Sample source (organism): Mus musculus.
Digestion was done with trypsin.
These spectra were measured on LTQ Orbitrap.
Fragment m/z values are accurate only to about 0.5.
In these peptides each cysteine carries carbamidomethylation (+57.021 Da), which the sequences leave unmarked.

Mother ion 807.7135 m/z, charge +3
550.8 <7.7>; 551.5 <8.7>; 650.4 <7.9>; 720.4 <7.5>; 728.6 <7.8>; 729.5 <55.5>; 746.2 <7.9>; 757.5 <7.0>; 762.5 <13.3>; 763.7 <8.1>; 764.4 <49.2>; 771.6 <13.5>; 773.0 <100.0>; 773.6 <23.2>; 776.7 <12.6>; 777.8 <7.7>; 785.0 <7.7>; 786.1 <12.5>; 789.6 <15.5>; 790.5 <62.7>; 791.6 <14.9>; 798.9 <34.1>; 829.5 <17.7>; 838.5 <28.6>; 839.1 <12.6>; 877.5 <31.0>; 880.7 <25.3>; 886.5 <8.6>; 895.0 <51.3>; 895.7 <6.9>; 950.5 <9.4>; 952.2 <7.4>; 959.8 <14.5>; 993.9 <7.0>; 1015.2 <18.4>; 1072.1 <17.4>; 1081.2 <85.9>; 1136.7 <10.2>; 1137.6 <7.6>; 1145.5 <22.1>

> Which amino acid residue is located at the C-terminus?
Lysine, symbol K.

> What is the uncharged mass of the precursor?
The value is 2420.119 Da, the product of (m/z − 1.00728) and 3.

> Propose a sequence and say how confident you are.
MEDQELMSPEHTLETVSFLGK (0.99)

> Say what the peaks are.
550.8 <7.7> [unknown]; 551.5 <8.7> [y5]; 650.4 <7.9> [y6]; 720.4 <7.5> [y13-H2O²⁺]; 728.6 <7.8> [unknown]; 729.5 <55.5> [y13²⁺]; 746.2 <7.9> [b6]; 757.5 <7.0> [unknown]; 762.5 <13.3> [b13-H2O²⁺]; 763.7 <8.1> [unknown]; 764.4 <49.2> [unknown]; 771.6 <13.5> [b13²⁺]; 773.0 <100.0> [y14²⁺]; 773.6 <23.2> [unknown]; 776.7 <12.6> [unknown]; 777.8 <7.7> [unknown]; 785.0 <7.7> [unknown]; 786.1 <12.5> [unknown]; 789.6 <15.5> [unknown]; 790.5 <62.7> [unknown]; 791.6 <14.9> [unknown]; 798.9 <34.1> [unknown]; 829.5 <17.7> [y15-H2O²⁺]; 838.5 <28.6> [y15²⁺]; 839.1 <12.6> [unknown]; 877.5 <31.0> [b7]; 880.7 <25.3> [y8]; 886.5 <8.6> [b15²⁺]; 895.0 <51.3> [y16²⁺]; 895.7 <6.9> [unknown]; 950.5 <9.4> [y17-H2O²⁺]; 952.2 <7.4> [unknown]; 959.8 <14.5> [y17²⁺]; 993.9 <7.0> [unknown]; 1015.2 <18.4> [unknown]; 1072.1 <17.4> [y19-H2O²⁺]; 1081.2 <85.9> [y19²⁺]; 1136.7 <10.2> [y20-H2O²⁺]; 1137.6 <7.6> [unknown]; 1145.5 <22.1> [y20²⁺]

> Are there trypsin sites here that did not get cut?
None.

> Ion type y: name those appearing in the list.
y5, y6, y8, y13, y14, y15, y16, y17, y19 and y20.

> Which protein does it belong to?
Nestin (Nes, Q6P5H2), residues 616 to 636.

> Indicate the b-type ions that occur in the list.
b6, b7, b13 and b15.